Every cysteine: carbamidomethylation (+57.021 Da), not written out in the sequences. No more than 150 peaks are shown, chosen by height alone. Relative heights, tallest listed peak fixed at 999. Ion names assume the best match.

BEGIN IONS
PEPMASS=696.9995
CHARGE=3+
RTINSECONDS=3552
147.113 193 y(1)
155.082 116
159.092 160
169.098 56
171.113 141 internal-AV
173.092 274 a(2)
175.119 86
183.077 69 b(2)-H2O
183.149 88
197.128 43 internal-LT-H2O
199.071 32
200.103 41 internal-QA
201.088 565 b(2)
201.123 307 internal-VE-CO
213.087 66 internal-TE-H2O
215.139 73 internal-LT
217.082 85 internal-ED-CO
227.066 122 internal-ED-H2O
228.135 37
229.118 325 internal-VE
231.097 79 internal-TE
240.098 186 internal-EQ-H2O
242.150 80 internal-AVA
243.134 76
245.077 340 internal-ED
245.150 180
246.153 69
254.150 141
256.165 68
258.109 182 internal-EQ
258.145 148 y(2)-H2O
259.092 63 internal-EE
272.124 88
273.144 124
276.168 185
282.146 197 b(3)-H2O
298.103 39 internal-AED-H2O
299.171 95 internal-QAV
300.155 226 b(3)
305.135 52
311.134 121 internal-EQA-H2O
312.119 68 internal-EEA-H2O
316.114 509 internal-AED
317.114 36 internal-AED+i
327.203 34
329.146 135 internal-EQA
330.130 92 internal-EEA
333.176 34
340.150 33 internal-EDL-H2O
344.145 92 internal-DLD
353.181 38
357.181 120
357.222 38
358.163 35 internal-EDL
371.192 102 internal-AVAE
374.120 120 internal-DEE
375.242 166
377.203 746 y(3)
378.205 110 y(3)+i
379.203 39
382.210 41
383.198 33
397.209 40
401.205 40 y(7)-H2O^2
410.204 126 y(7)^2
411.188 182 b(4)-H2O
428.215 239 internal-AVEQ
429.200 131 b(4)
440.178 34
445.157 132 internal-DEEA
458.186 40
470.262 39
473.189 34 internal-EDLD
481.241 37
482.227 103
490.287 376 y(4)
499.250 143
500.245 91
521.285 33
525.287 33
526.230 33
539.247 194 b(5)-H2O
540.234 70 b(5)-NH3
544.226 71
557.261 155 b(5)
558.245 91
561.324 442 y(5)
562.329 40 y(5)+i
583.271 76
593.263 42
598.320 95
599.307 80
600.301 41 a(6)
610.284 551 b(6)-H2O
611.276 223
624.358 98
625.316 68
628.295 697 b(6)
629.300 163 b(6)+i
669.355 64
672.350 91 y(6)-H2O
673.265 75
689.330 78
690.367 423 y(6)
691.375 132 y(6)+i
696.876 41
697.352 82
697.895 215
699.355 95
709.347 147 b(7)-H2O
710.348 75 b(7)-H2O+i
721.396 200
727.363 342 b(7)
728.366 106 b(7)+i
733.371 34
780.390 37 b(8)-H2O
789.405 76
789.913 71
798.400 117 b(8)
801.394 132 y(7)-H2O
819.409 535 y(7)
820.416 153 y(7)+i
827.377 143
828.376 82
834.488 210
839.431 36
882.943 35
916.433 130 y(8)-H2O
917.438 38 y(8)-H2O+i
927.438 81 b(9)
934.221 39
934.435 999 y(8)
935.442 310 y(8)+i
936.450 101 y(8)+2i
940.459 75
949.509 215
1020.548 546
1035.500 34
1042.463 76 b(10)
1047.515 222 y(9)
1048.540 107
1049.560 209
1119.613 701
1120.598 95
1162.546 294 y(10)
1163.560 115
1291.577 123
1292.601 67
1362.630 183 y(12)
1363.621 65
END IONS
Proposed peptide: EAVEQAVAEDLDEEALTEK - near certain
Modifications: none | Formula: C87H141N21O38 | Theoretical neutral mass: 2087.9746 Da | Bond coverage: 16 of 18 | Protein match: DUF833 domain-containing protein (BJF96_g6656, A0A2J8DFW4) | Protein's organism: Verticillium dahliae | Precursor neutral mass: 2087.977 Da | Order taken from the database: E1-A2, T17-E18

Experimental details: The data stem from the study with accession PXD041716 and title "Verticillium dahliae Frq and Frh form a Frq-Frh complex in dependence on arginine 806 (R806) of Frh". Source organism: Verticillium dahliae JR2. Conditions of this sample: strain: JR2; material: mycelium; medium: simulated xylem medium (liquid); time: 2 days. Proteins were cut into peptides with trypsin. Instrument: Q Exactive HF (fragmentation by HCD).